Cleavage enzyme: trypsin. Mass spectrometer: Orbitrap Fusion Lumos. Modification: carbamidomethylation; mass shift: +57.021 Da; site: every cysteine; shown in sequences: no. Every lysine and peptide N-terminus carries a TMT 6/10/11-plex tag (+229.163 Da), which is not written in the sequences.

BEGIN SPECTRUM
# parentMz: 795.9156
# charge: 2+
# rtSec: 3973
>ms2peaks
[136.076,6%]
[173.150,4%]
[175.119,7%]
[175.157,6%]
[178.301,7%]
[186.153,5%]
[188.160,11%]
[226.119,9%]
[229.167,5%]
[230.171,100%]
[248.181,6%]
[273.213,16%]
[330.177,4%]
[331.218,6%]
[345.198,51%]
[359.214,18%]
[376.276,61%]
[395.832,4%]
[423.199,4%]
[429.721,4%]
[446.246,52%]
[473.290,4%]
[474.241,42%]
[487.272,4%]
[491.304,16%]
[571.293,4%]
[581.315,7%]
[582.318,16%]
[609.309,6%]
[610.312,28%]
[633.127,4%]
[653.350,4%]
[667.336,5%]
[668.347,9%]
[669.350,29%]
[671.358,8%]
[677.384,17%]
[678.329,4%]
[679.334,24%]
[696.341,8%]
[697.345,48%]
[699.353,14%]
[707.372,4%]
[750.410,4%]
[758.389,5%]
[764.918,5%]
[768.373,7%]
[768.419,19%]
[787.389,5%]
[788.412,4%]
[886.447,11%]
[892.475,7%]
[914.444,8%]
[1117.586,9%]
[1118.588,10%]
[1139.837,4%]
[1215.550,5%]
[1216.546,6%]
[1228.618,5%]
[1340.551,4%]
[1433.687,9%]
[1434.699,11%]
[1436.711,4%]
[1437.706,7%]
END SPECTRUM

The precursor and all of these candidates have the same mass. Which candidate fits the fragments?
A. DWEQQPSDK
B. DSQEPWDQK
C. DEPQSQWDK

Answer C: DEPQSQWDK. How many b and y ions does each candidate match? 4 for A, 3 for B and 11 for C.

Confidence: very high, 99%
Fragment assignments: whole tag (230.171) | y1 (376.276) | a2 (446.246) | b1 (345.198) | b2 (474.241) | y3 (677.384) | y2 (491.304) | b4 (699.353) | a6 (886.447) | y7 M+1 (1118.588) | y7 (1117.586) | a4 (671.358) | b6 (914.444) | y5 (892.475) | b5-H2O (768.373) | b8 M+1 (1216.546) | b8 (1215.550) | y8-H2O (1228.618) | b3 (571.293) | y4-NH3 (788.412) | y2-H2O (473.290)